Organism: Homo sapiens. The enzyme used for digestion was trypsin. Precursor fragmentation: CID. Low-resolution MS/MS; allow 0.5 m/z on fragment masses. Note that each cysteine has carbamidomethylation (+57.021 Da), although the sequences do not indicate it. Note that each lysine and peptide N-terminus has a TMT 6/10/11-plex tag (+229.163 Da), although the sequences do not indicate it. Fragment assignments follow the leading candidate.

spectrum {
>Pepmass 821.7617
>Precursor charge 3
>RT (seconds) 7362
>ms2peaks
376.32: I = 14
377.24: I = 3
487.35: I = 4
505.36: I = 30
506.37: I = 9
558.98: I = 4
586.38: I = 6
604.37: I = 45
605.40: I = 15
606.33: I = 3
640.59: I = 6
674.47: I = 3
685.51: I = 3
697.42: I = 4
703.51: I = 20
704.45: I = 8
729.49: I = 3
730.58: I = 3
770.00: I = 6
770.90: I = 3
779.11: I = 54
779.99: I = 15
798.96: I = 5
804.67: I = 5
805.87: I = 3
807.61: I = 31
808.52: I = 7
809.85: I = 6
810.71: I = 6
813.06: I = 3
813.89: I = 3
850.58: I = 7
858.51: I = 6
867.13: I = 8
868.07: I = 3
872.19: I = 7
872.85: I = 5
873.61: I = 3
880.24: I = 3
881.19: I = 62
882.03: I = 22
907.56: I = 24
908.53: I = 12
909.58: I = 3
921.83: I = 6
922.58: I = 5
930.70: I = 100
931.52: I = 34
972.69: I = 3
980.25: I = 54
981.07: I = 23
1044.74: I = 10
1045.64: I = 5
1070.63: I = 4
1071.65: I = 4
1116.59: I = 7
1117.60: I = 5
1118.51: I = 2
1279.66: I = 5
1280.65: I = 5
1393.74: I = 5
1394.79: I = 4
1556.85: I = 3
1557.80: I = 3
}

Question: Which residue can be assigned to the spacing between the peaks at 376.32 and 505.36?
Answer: The separation is 129.04, consistent with glutamate (E) at residue mass 129.04.

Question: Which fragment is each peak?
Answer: y1 +K = 376.32 | y2 +E = 505.36 | y3 +V = 604.37 | y4 +V = 703.51 | y5 +F = 850.58 | y6 +G = 907.56 | y7 +Y = 1070.63 | y9(2+) +YN = 674.47 | b5 = 729.49 | b6 +E = 858.51 | b8 +EE = 1116.59 | b8(2+) = 558.98 | b9 +Y = 1279.66 | b9(2+) = 640.59 | b10 +N = 1393.74 | b10(2+) = 697.42 | b11 +Y = 1556.85 | b11(2+) = 779.11 | b12(2+) +G = 807.61 | b13(2+) +F = 881.19 | b14(2+) +V = 930.70 | b15(2+) +V = 980.25 | b16(2+) +E = 1044.74 | y2-H2O = 487.35 | y3-H2O = 586.38 | y4-H2O = 685.51 | b11-H2O(2+) = 770.00 | y1 13C = 377.24 | y2 13C = 506.37 | y3 13C = 605.40 | y4 13C = 704.45 | y6 13C = 908.53 | b8 13C = 1117.60 | b10 13C = 1394.79

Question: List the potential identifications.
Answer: SLADIEEEYNYGFVVEK
Certainty: secure